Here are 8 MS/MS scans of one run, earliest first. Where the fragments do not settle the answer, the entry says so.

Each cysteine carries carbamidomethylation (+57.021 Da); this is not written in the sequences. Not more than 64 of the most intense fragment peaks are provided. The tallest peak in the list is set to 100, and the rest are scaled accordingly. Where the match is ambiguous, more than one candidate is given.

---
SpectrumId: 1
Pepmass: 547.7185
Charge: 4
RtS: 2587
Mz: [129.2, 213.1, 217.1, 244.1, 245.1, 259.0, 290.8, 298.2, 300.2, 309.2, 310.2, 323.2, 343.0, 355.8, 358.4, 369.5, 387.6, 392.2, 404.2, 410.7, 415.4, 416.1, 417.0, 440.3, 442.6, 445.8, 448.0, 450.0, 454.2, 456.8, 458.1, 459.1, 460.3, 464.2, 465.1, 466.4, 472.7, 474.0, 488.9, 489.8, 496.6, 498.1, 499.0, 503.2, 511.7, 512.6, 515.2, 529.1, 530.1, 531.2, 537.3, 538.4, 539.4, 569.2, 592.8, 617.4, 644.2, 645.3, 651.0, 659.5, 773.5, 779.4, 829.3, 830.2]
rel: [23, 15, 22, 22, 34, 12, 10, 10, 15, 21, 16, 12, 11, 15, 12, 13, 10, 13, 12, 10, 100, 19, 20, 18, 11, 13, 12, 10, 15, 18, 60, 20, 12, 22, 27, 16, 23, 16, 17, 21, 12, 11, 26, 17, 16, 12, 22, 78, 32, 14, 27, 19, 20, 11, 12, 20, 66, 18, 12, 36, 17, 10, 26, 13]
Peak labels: 651.0 [y11(2+)], 458.1 [b4], 529.1 [b5 +A], 644.2 [b6 +D], 829.3 [y8-H3PO4], 659.5 [y12-H3PO4(2+)], 415.4 [y8-H3PO4(2+) or y7(2+)], 472.7 [y12(3+) or y9-H3PO4(2+)], 459.1 [b4 iso1], 530.1 [b5 iso1], 645.3 [b6 iso1]
First choice: ARDDADEDEEDPDT[Phospho]RSSGK
Confidence in the match: likely
Lower-ranked matches: ARDDADEDEEDPDTRSS[Phospho]GK, unlikely; ARDDADEDEEDPDTRS[Phospho]SGK, unlikely
The site of the modification is ambiguous.
Protein's organism: Saccharomyces cerevisiae; Observed mass: 2186.845 Da

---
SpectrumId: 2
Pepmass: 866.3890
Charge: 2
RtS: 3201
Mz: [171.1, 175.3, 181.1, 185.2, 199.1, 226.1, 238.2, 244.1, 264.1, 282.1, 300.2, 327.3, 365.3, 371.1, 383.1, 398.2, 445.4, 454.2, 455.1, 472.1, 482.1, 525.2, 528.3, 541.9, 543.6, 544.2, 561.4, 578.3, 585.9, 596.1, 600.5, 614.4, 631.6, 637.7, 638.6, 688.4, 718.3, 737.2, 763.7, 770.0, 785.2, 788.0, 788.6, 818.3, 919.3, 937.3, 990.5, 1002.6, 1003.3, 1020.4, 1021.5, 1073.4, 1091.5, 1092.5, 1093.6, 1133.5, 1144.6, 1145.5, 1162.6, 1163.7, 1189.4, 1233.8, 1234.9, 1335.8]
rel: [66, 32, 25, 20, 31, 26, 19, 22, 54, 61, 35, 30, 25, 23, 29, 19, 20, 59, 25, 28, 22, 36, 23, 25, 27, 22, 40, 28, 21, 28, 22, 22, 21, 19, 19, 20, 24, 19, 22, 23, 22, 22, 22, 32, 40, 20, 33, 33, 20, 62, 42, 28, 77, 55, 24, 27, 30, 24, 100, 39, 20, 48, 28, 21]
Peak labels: 175.3 [y1 +R], 561.4 [y5], 1189.4 [y11], 199.1 [b2 +TP], 300.2 [b3 +T], 472.1 [b5 +TA], 614.4 [b7 +AA], 244.1 [y2-H2O], 544.2 [y5-NH3], 818.3 [y8-H3PO4], 919.3 [y9-H3PO4], 1020.4 [y10-H3PO4], 1091.5 [y11-H3PO4], 1162.6 [y12-H3PO4], 1233.8 [y13-H3PO4], 181.1 [b2-H2O], 282.1 [b3-H2O], 383.1 [b4-H2O], 454.2 [b5-H2O], 525.2 [b6-H2O], 1073.4 [b12-H3PO4], 171.1 [a2], 455.1 [b5-H2O iso1], 1021.5 [y10-H3PO4 iso1], 1092.5 [y11-H3PO4 iso1], 1163.7 [y12-H3PO4 iso1], 1234.9 [y13-H3PO4 iso1]
First choice: TPTTAAATTTS[Phospho]SNANSR
Confidence in the match: unlikely
Lower-ranked matches: TPTTAAATTTSS[Phospho]NANSR, unlikely; TPTTAAATTT[Phospho]SSNANSR, unlikely
The site of the modification is ambiguous.
Protein's organism: Saccharomyces cerevisiae; Observed mass: 1730.763 Da

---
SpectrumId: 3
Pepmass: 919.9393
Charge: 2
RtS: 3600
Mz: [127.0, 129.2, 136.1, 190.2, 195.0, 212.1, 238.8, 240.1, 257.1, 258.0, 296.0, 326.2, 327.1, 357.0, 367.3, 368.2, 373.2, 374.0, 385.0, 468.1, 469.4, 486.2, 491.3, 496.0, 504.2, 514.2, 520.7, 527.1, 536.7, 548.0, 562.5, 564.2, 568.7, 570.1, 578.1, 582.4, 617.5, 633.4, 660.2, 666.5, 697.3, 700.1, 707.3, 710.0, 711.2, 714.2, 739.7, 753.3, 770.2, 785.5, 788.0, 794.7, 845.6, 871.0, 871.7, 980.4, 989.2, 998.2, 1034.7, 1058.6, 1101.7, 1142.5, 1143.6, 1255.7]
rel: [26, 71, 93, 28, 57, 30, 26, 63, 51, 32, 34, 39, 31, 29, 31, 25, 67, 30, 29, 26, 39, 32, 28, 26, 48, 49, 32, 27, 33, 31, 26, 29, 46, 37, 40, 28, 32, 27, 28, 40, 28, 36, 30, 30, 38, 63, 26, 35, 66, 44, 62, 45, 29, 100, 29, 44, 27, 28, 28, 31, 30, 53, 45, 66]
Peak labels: 373.2 [y3 +PEK], 257.1 [b2 +KQ], 385.0 [b3 +Q], 486.2 [b4 +T], 714.2 [b6 +ID], 1058.6 [b9 +EQS], 129.2 [y1-H2O], 1142.5 [y10-H3PO4], 1255.7 [y11-H3PO4], 240.1 [b2-NH3], 367.3 [b3-H2O], 468.1 [b4-H2O], 582.4 [b5-NH3], 697.3 [b6-NH3], 357.0 [a3], 871.0 [precursor-H3PO4(2+)], 1143.6 [y10-H3PO4 iso1]
First choice: KQQTIDEQSQIS[Phospho]PEK
Confidence in the match: confident
Protein's organism: Saccharomyces cerevisiae; Observed mass: 1837.864 Da

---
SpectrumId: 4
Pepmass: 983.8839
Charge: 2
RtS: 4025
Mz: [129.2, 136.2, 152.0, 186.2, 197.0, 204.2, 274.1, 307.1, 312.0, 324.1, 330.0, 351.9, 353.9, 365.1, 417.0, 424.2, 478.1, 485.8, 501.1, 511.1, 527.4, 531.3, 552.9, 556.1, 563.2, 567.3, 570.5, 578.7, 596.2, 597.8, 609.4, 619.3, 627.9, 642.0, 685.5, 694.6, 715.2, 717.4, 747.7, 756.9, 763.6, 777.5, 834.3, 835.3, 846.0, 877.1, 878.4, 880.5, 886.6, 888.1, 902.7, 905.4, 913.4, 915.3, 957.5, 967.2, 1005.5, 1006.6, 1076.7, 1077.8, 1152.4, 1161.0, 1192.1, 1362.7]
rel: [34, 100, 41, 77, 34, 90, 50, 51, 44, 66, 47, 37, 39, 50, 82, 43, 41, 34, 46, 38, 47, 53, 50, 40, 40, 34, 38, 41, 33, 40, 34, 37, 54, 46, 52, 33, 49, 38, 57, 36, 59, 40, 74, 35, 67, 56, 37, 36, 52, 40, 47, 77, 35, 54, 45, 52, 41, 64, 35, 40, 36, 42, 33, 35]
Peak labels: 204.2 [y2 +GK], 619.3 [y6], 834.3 [y9 +SAG], 905.4 [y10 +A], 1006.6 [y11 +T], 129.2 [y1-H2O], 186.2 [y2-H2O], 835.3 [y9 iso1]
First choice: NGST[Phospho]PDT[Phospho]QTASAGSDNVGK
Confidence in the match: possible
Lower-ranked matches: NGS[Phospho]T[Phospho]PDTQTASAGSDNVGK, unlikely; NGS[Phospho]TPDT[Phospho]QTASAGSDNVGK, unlikely; NGST[Phospho]PDTQT[Phospho]ASAGSDNVGK, unlikely
The site of the modification is ambiguous.
Protein's organism: Saccharomyces cerevisiae; Observed mass: 1965.753 Da

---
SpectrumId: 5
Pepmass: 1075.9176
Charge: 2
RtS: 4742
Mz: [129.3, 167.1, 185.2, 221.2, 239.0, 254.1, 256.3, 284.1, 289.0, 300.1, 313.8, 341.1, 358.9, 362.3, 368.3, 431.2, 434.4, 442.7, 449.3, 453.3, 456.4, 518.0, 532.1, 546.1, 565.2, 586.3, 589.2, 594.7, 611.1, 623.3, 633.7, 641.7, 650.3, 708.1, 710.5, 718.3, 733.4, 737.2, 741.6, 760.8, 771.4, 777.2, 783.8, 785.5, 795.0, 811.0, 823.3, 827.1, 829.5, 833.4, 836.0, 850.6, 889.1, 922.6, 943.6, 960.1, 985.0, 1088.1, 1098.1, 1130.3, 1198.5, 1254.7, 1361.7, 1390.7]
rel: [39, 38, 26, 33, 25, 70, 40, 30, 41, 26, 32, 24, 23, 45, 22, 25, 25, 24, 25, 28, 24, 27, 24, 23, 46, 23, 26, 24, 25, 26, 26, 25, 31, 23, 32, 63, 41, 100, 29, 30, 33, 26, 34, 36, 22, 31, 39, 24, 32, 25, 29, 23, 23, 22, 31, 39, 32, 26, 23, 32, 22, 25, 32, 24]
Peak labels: 362.3 [y3 +SQK], 449.3 [y4 +S], 650.3 [y6 +NS], 737.2 [y7 +S], 850.6 [y8 +I], 785.5 [y14(2+)], 431.2 [y4-H2O], 833.4 [y8-NH3], 300.1 [b3-H3PO4], 823.3 [b7-H2O]
First choice: DDS[Phospho]PSVCSEDEISNSSSQK
Confidence in the match: likely
Lower-ranked matches: DDSPS[Phospho]VCSEDEISNSSSQK, unlikely; DDSPSVCS[Phospho]EDEISNSSSQK, unlikely
The site of the modification is ambiguous.
Protein's organism: Saccharomyces cerevisiae; Observed mass: 2149.821 Da

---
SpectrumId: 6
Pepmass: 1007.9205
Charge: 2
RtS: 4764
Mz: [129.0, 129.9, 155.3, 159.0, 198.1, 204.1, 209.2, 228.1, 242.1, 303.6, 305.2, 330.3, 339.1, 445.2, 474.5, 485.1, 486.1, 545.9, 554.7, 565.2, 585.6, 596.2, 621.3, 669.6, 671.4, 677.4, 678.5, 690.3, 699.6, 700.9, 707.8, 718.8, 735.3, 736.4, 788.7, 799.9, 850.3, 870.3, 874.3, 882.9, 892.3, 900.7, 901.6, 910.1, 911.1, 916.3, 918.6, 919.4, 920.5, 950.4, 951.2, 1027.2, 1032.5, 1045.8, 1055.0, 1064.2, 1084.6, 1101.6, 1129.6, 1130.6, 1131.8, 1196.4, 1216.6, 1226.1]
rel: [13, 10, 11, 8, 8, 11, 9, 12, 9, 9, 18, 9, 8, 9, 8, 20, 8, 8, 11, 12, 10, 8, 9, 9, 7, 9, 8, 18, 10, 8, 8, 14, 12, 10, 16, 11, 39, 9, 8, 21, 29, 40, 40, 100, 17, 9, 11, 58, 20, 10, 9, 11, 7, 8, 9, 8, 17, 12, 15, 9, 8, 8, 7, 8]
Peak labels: 204.1 [y2 +GK], 305.2 [y3 +T], 485.1 [b4], 735.3 [b6 +SY], 850.3 [b7 +D], 445.2 [y5-H3PO4], 690.3 [y8-H3PO4], 919.4 [b8-H3PO4], 1129.6 [b10-H3PO4], 565.2 [b10-H3PO4(2+)], 1216.6 [b11-H3PO4], 228.1 [a2], 129.0 [a1 or y1-H2O], 486.1 [b4 iso1], 920.5 [b8-H3PO4 iso1], 1130.6 [b10-H3PO4 iso1]
First choice: RVNDSYDS[Phospho]PLSGTAS[Phospho]TGK
Confidence in the match: possible
Lower-ranked matches: RVNDSYDS[Phospho]PLS[Phospho]GTASTGK, unlikely; RVNDSYDS[Phospho]PLSGT[Phospho]ASTGK, unlikely
The site of the modification is ambiguous.
Protein's organism: Saccharomyces cerevisiae; Observed mass: 2013.826 Da

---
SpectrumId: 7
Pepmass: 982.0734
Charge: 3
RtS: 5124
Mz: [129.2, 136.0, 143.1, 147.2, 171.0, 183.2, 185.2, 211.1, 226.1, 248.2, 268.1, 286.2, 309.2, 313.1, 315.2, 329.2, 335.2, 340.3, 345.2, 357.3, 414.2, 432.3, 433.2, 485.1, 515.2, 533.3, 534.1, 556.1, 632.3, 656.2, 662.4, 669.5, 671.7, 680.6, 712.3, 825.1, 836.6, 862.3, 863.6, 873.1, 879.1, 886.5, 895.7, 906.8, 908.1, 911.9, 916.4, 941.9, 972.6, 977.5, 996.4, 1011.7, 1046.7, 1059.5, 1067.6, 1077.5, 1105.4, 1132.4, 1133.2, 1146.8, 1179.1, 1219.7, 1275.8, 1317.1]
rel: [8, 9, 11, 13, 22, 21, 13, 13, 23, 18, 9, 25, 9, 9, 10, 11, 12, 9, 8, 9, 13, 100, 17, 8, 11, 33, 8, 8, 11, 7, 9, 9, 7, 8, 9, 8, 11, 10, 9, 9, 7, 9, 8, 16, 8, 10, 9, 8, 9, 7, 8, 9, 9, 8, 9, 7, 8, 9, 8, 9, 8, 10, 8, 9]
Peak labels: 147.2 [y1 +K], 248.2 [y2 +T], 335.2 [y3 +S], 432.3 [y4 +P], 533.3 [y5 +T], 632.3 [y6 +V], 862.3 [y8 +DD], 977.5 [y9 +D], 171.0 [b2 +VA], 286.2 [b3 +D], 357.3 [b4 +A], 485.1 [b5 +Q], 1011.7 [b9], 1275.8 [b11 +TY], 836.6 [b14(2+) +DS[Phospho]N], 129.2 [y1-H2O], 414.2 [y4-H2O], 515.2 [y5-H2O], 268.1 [b3-H2O], 143.1 [a2], 329.2 [a4], 136.0 [imm Y], 433.2 [y4 iso1], 534.1 [y5 iso1]
First choice: VADAQIQRETYDS[Phospho]NES[Phospho]DDDVTPSTK
Confidence in the match: possible
Lower-ranked matches: VADAQIQRETY[Phospho]DSNES[Phospho]DDDVTPSTK, unlikely; VADAQIQRET[Phospho]YDSNES[Phospho]DDDVTPSTK, unlikely; VADAQIQRET[Phospho]YDS[Phospho]NESDDDVTPSTK, unlikely
The site of the modification is ambiguous.
Protein's organism: Saccharomyces cerevisiae; Observed mass: 2943.198 Da

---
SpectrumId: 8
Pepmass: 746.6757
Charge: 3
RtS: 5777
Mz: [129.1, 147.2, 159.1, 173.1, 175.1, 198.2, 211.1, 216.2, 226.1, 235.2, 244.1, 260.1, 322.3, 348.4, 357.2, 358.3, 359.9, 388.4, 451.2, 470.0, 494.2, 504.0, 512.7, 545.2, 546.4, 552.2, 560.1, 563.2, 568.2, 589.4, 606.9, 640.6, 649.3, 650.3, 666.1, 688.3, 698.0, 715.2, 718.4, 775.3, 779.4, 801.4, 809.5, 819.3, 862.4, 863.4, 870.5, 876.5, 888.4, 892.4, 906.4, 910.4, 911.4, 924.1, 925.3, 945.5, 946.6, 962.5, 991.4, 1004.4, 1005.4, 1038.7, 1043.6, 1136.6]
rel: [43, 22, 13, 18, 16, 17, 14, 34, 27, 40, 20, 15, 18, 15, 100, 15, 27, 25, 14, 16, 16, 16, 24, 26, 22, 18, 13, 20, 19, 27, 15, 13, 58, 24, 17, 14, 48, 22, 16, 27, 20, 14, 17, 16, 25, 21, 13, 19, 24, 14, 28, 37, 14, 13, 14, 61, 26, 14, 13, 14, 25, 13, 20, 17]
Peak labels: 175.1 [y1 +R], 451.2 [y3 +FE], 226.1 [y3(2+)], 649.3 [y5 +PT], 1004.4 [y8 +STS[Phospho]], 715.2 [y12(2+)], 809.5 [b7], 910.4 [b8 +T], 568.2 [b10(2+) +PQ], 718.4 [y6-H3PO4], 359.9 [y6-H3PO4(2+)], 819.3 [y7-H3PO4], 906.4 [y8-H3PO4], 892.4 [b8-H2O], 348.4 [b6(2+) or b3], 552.2 [y4 or y9(2+)], 650.3 [y5 iso1], 911.4 [b8 iso1]
First choice: MTDPHLNTPQVSTS[Phospho]PTFER
Confidence in the match: probable
Protein's organism: Saccharomyces cerevisiae; Observed mass: 2237.005 Da

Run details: Organism(s): Saccharomyces cerevisiae. Proteins were subjected to digestion with trypsin. The mass spectrometer was Orbitrap Fusion Lumos. Expect fragment mass errors of up to 0.5 m/z.